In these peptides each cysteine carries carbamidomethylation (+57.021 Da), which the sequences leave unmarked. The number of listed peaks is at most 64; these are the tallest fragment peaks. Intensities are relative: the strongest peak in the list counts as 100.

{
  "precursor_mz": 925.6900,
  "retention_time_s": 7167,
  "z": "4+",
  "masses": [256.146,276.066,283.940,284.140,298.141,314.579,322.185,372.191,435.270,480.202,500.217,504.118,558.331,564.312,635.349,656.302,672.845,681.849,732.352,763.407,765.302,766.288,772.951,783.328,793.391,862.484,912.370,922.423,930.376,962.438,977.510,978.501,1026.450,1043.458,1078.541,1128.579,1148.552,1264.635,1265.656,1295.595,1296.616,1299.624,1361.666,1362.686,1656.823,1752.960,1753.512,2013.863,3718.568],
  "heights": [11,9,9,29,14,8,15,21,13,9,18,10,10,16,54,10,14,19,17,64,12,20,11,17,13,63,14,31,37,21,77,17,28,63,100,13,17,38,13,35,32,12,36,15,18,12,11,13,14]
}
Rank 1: QVHCEEFIPEFEKQYPEFPWTDVQAEIFR with an M+1 precursor, strong
Formula: C172H240N40O50S | Monoisotopic mass: 3697.7188 Da | Protein match: Tubulin--tyrosine ligase-like protein 12 (TTLL12, Q14166) | Taxon: Homo sapiens | Residues whose order the peaks leave open: Q1-F7, P9-F18, F28-R29
Peak identities: y2 at 322.185 | y3 at 435.270 | y4 at 564.312 | y5 at 635.349 | y6 at 763.407 | y7 at 862.484 | y8 at 977.510 | y9 at 1078.541 | y10 at 1264.635 | y11 at 1361.666 | b7 at 930.376 | b8 at 1043.458 | b6-H2O at 765.302 | b6-NH3 at 766.288 | b7-H2O at 912.370 | int PW-CO at 256.146 | int PW at 284.140

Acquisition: The sample was obtained from Homo sapiens. Recorded for this sample: material: cultured cells; fraction: HILIC fraction 13. Enzymatic digestion was performed using trypsin. MS2 fragmentation method: HCD.